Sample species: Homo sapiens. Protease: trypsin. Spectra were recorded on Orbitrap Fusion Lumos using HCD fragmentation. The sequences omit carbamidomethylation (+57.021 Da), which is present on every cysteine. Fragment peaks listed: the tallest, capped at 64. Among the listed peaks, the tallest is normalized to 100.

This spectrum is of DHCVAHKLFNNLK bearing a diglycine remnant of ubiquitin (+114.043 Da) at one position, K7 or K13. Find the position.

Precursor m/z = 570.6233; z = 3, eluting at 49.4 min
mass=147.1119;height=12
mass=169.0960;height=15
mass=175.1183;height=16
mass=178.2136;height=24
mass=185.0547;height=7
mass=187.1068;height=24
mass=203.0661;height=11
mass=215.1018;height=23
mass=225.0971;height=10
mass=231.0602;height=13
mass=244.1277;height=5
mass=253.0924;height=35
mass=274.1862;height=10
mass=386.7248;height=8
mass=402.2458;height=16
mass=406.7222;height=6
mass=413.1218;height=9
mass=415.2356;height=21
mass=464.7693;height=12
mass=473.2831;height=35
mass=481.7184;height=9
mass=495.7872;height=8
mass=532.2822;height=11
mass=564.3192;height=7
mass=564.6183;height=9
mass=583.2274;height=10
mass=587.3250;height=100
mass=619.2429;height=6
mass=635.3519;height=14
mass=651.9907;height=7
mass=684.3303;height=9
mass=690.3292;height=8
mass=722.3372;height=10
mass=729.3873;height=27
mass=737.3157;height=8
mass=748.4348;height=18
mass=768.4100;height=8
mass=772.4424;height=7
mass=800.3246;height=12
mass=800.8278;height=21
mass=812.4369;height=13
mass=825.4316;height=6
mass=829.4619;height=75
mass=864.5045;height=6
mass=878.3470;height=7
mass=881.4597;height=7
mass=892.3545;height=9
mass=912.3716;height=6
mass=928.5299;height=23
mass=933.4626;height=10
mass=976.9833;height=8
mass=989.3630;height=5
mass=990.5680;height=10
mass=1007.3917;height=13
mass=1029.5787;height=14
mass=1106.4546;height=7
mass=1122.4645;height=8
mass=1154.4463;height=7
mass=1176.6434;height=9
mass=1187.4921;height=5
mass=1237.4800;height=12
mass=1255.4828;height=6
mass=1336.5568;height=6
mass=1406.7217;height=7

DHCVAHK[+114.0429]LFNNLK, modified at K7. A modification at K7 accounts for y_1 at 147.1119, y_5 at 635.3519 and y_6 at 748.4348, whereas one at K13 does not.

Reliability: high, 99%
Annotation:
147.11,y_1
635.35,y_5
748.43,y_6
990.57,y_7
495.79,y_7++
564.32,y_8++
729.39,y_11++
532.28,y_12+++
253.09,b_2
413.12,b_3
583.23,b_5
481.72,b_7++
225.10,a_2
564.62,p-H2O+++